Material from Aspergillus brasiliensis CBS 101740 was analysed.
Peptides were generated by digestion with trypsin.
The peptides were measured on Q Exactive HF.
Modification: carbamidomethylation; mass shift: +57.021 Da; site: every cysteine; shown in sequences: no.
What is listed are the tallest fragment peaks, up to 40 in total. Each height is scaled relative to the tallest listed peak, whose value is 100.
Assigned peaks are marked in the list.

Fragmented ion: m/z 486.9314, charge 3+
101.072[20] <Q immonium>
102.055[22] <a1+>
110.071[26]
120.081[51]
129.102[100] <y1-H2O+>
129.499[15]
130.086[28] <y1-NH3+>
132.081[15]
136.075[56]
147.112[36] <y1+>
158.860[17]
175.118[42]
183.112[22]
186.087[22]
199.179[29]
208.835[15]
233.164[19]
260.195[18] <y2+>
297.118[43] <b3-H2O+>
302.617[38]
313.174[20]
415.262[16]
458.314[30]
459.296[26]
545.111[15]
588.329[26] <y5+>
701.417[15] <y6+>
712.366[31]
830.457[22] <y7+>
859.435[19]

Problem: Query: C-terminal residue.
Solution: K, that is, lysine.

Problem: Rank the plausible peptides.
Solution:
  EGQVSKELEAQLK | 0.99

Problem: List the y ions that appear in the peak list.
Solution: y1, y2, y5, y6 and y7.

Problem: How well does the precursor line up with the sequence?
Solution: The calculated m/z comes out at 486.9315, for an error of -0.1 ppm.